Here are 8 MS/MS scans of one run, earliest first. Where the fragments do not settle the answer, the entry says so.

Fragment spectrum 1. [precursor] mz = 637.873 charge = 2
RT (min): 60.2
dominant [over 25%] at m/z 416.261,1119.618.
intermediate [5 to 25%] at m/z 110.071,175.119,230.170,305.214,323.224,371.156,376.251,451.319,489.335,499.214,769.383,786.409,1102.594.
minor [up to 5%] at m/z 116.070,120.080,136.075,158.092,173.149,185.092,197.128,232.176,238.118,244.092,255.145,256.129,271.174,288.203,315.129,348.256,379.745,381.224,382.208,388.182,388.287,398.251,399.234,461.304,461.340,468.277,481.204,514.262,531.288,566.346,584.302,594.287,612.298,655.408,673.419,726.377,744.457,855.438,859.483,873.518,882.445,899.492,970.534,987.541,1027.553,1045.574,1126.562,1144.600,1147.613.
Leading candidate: [+304.2071]-AIPSADQIR
Chance of being right: 99%
Fragment ions: 158.092 [y1-NH3]; 175.119 [y1]; 238.118 [internal PSA-H2O]; 256.129 [internal PSA]; 271.174 [y2-NH3]; 288.203 [y2]; 305.214 [cleaved tag]; 315.129 [internal ADQ]; 348.256 [a1]; 371.156 [internal PSAD]; 376.251 [b1]; 398.251 [y3-H2O]; 399.234 [y3-NH3]; 416.261 [y3]; 461.340 [a2]; 489.335 [b2]; 499.214 [internal PSADQ]; 514.262 [y4-NH3]; 531.288 [y4]; 612.298 [internal PSADQI]; 655.408 [b4-H2O]; 673.419 [b4]; 744.457 [b5]; 769.383 [y7-NH3]; 786.409 [y7]; 859.483 [b6]; 899.492 [y8]; 987.541 [b7]

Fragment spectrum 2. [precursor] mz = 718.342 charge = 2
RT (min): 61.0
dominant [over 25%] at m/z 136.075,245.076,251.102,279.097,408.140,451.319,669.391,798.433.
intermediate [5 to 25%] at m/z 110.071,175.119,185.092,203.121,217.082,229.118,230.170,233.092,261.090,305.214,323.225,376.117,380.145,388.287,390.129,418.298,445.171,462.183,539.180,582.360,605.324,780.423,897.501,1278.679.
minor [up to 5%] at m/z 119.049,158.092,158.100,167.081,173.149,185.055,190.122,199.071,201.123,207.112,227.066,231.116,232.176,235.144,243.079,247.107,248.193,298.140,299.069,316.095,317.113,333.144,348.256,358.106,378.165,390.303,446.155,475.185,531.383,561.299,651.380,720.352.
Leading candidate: YDEMVESMK[+304.2071]
Chance of being right: 99%
Fragment ions: 136.075 [immonium Y]; 199.071 [internal ES-H2O]; 201.123 [internal VE-CO]; 203.121 [internal MV-CO]; 217.082 [internal ES]; 227.066 [internal DE-H2O]; 229.118 [internal VE]; 231.116 [internal MV]; 245.076 [internal DE]; 251.102 [a2]; 261.090 [b2-H2O]; 279.097 [b2]; 305.214 [cleaved tag]; 358.106 [internal DEM-H2O]; 376.117 [internal DEM]; 380.145 [a3]; 390.129 [b3-H2O]; 408.140 [b3]; 451.319 [y1]; 475.185 [internal DEMV]; 539.180 [b4]; 582.360 [y2]; 651.380 [y3-H2O]; 669.391 [y3]; 780.423 [y4-H2O]; 798.433 [y4]; 897.501 [y5]

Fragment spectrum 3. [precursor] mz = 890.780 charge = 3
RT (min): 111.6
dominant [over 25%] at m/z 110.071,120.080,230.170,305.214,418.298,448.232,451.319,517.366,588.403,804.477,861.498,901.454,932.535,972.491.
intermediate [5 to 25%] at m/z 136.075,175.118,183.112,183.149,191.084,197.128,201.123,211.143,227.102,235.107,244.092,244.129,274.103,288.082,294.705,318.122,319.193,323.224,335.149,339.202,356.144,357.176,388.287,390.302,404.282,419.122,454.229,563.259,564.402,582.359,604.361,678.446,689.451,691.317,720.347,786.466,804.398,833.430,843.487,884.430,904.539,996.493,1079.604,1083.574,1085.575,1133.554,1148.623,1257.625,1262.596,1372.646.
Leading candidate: [+304.2071]-LVATDGAFSMDGDIAPLQDIC[+57.0215]R isolated at M+1
Chance of being right: 99%
Fragment ions: 120.080 [immonium F]; 175.118 [y1]; 183.149 [internal PL-CO]; 211.143 [internal PL]; 235.107 [internal FS]; 244.092 [internal QD]; 274.103 [internal TDG]; 288.082 [internal DGD]; 305.214 [cleaved tag]; 318.122 [y2-NH3]; 335.149 [y2]; 339.202 [internal PLQ]; 357.176 [internal LQD]; 390.302 [a1]; 418.298 [b1]; 419.122 [internal MDGD]; 448.232 [y3]; 454.229 [internal PLQD]; 517.366 [b2]; 563.259 [y4]; 588.403 [b3]; 689.451 [b4]; 691.317 [y5]; 786.466 [b5-H2O]; 804.398 [y6]; 804.477 [b5]; 843.487 [b6-H2O]; 861.498 [b6]; 901.454 [y7]; 904.539 [a7]; 932.535 [b7]; 972.491 [y8]; 1079.604 [b8]; 1085.575 [y9]; 1148.623 [b9-H2O]; 1257.625 [y11]; 1372.646 [y12]

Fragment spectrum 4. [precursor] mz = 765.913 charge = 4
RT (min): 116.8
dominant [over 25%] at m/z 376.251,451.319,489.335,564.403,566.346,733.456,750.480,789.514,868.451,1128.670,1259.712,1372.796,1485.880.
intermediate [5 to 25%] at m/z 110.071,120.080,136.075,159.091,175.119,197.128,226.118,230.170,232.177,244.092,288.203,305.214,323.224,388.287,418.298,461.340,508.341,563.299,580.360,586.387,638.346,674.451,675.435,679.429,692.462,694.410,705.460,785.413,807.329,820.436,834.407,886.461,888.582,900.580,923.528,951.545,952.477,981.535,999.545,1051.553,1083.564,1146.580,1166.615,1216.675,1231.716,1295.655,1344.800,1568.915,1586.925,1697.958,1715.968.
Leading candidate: [+304.2071]-YK[+304.2071]PMMIITEYMEN[+0.9840]GALDK[+304.2071]
Chance of being right: 90%
Fragment ions: 136.075 [immonium Y]; 244.092 [internal N[+0.9840]GA]; 305.214 [cleaved tag]; 451.319 [y1]; 566.346 [y2]; 679.429 [y3]; 900.580 [b2]; 1051.553 [y7]; 1128.670 [b4]; 1231.716 [a5]; 1259.712 [b5]; 1344.800 [a6]; 1372.796 [b6]; 1485.880 [b7]; 1568.915 [b8-H2O]; 1586.925 [b8]; 1697.958 [b9-H2O]; 1715.968 [b9]

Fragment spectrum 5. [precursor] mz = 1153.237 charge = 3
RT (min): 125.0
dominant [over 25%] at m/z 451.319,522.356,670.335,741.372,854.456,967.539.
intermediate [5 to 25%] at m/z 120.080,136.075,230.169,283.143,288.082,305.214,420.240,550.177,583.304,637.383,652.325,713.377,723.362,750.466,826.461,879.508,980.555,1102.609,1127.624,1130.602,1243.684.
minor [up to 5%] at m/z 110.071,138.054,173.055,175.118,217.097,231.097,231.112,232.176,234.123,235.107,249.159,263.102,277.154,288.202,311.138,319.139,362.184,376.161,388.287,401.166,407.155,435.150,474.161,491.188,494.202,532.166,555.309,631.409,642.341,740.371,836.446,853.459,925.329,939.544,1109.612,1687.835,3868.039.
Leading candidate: [+304.2071]-DYSAILYLN[+0.9840]GDFDGGNFYFTELDAK[+304.2071]
Chance of being right: 70%
Other candidates: [+304.2071]-DYSAILYLNGDFDGGN[+0.9840]FYFTELDAK[+304.2071] - 20%
Fragment ions under the best match: 120.080 [immonium F]; 136.075 [immonium Y]; 173.055 [internal N[+0.9840]G]; 231.097 [internal TE]; 235.107 [internal DF-CO]; 249.159 [internal LY-CO]; 263.102 [internal DF]; 277.154 [internal LY]; 283.143 [internal FY-CO]; 288.082 [internal N[+0.9840]GD]; 305.214 [cleaved tag]; 311.138 [internal FY]; 319.139 [internal GNF]; 376.161 [internal GGNF]; 401.166 [internal LN[+0.9840]GD]; 420.240 [b1]; 435.150 [internal N[+0.9840]GDF]; 451.319 [y1]; 522.356 [y2]; 555.309 [a2]; 583.304 [b2]; 637.383 [y3]; 642.341 [a3]; 652.325 [b3-H2O]; 670.335 [b3]; 713.377 [a4]; 723.362 [b4-H2O]; 741.372 [b4]; 750.466 [y4]; 826.461 [a5]; 836.446 [b5-H2O]; 854.456 [b5]; 879.508 [y5]; 939.544 [a6]; 967.539 [b6]; 980.555 [y6]; 1102.609 [a7]; 1109.612 [y7-H2O]; 1127.624 [y7]; 1130.602 [b7]; 1243.684 [b8]

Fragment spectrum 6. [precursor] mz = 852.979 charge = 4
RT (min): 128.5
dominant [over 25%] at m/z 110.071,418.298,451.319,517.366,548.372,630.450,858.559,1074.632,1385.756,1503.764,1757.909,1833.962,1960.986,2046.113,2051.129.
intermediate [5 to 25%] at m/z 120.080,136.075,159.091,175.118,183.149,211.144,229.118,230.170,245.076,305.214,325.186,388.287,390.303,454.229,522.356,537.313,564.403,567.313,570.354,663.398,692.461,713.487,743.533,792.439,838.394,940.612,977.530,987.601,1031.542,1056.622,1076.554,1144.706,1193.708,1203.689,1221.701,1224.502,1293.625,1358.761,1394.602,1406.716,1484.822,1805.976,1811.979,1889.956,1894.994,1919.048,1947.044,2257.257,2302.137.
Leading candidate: [+304.2071]-IVLLDESFHPLNELVPLVYVEDPK[+304.2071], carrying a sodium ion in place of a proton (+21.982 Da) at an undetermined site
Chance of being right: 90%
Fragment ions: 110.071 [immonium H]; 120.080 [immonium F]; 136.075 [immonium Y]; 183.149 [internal PL-CO]; 211.144 [internal PL]; 229.118 [internal LD]; 245.076 [internal DE]; 305.214 [cleaved tag]; 325.186 [internal PLN]; 390.303 [a1]; 418.298 [b1]; 451.319 [y1]; 517.366 [b2]; 548.372 [y2]; 630.450 [b3]; 663.398 [y3]; 743.533 [b4]; 792.439 [y4]; 858.559 [b5]; 987.601 [b6]; 1056.622 [b7-H2O]; 1074.632 [b7]; 1193.708 [a8]; 1203.689 [b8-H2O]; 1221.701 [b8]; 1358.761 [b9]; 1805.976 [a13]; 1833.962 [b13]; 1919.048 [a14]; 1947.044 [b14]; 2046.113 [b15]; 2051.129 [y15]

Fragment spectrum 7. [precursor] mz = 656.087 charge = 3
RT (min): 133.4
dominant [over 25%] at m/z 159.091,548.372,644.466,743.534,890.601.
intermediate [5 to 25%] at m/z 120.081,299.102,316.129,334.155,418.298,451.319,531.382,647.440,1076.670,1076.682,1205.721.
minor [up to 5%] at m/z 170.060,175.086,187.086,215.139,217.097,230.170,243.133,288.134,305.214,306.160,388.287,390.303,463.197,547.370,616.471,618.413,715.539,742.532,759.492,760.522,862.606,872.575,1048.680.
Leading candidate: [+304.2071]-LLLVFWEIVPK[+304.2071] isolated at M+1
Chance of being right: 99%
Fragment ions: 120.081 [immonium F]; 159.091 [immonium W]; 215.139 [internal EI-CO]; 243.133 [internal EI]; 288.134 [internal WE-CO]; 305.214 [cleaved tag]; 306.160 [internal FW-CO]; 316.129 [internal WE]; 334.155 [internal FW]; 390.303 [a1]; 418.298 [b1]; 451.319 [y1]; 463.197 [internal FWE]; 531.382 [b2]; 548.372 [y2]; 616.471 [a3]; 644.466 [b3]; 647.440 [y3]; 715.539 [a4]; 743.534 [b4]; 760.522 [y4]; 862.606 [a5]; 890.601 [b5]; 1048.680 [a6]; 1076.682 [b6]; 1205.721 [b7]

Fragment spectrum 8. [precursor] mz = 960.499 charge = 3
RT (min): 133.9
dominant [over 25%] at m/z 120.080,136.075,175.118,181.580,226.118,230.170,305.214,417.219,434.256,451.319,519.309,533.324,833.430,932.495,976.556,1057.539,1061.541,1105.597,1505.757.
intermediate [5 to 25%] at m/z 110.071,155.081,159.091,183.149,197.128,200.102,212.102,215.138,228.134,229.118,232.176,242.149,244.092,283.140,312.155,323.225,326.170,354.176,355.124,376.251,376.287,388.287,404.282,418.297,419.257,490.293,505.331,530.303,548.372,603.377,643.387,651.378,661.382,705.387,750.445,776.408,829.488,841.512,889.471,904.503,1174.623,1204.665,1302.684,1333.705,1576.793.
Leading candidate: [+304.2071]-EVQDGVELQAGDEVEFSVILNQR isolated at M+1
Chance of being right: 99%
Fragment ions: 120.080 [immonium F]; 175.118 [y1]; 200.102 [internal QA]; 228.134 [internal VQ]; 229.118 [internal VE]; 242.149 [internal LQ]; 244.092 [internal QD]; 305.214 [cleaved tag]; 417.219 [y3]; 434.256 [b1]; 505.331 [a2]; 530.303 [y4]; 533.324 [b2]; 643.387 [y5]; 661.382 [b3]; 776.408 [b4]; 829.488 [y7]; 833.430 [b5]; 904.503 [a6]; 932.495 [b6]; 976.556 [y8]; 1061.541 [b7]; 1105.597 [y9]; 1174.623 [b8]; 1204.665 [y10]; 1302.684 [b9]; 1333.705 [y11]; 1505.757 [y13]; 1576.793 [y14]

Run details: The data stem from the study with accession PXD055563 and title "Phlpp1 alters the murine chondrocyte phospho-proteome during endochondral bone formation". The sample under study is from Mus musculus. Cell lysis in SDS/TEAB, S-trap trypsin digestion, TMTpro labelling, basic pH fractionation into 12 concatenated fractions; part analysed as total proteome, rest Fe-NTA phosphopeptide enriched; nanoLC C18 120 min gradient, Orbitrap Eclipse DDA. Recorded for this sample: material: chondrocytes; extract: total protein (unenriched); fraction: 01. Cleaved with trypsin.